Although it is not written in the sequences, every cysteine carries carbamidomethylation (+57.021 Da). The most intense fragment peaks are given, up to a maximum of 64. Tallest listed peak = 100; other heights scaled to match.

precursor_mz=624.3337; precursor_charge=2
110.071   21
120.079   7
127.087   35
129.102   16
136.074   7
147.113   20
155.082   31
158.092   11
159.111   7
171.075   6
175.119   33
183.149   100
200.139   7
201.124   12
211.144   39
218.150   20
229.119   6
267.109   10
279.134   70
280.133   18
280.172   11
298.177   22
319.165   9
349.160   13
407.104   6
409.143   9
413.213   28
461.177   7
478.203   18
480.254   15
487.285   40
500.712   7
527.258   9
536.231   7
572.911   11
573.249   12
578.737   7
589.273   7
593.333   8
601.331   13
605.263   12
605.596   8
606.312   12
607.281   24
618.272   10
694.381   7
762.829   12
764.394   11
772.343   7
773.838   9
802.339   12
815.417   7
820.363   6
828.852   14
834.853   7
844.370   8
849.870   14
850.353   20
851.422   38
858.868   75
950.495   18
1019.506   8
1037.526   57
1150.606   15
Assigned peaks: y1 +K (147.113), y2 +A (218.150), y5 +PAT (487.285), y6 +N (601.331), y7 +Y (764.394), y8 +S (851.422), y9 +V (950.495), y10 +S (1037.526), y11 +L (1150.606), b2 +PL (211.144), b3 +S (298.177), y1-H2O (129.102), y2-H2O (200.139), y2-NH3 (201.124), y10-H2O (1019.506), a2 (183.149), Imm-Y (136.074)
Candidates:
1. PLSVSYNPATAK (prob. 0.99)
Mass error: -2.3 ppm | Bonds covered: 9 of 11 | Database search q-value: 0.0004 | Residues whose order the peaks leave open: P8-T10

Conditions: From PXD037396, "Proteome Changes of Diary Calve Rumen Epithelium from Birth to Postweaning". Sample from Bos taurus. Recorded for this sample: strain: Holstein; material: rumen epithelium. Digested with trypsin. Spectra were recorded on Q Exactive HF using HCD fragmentation.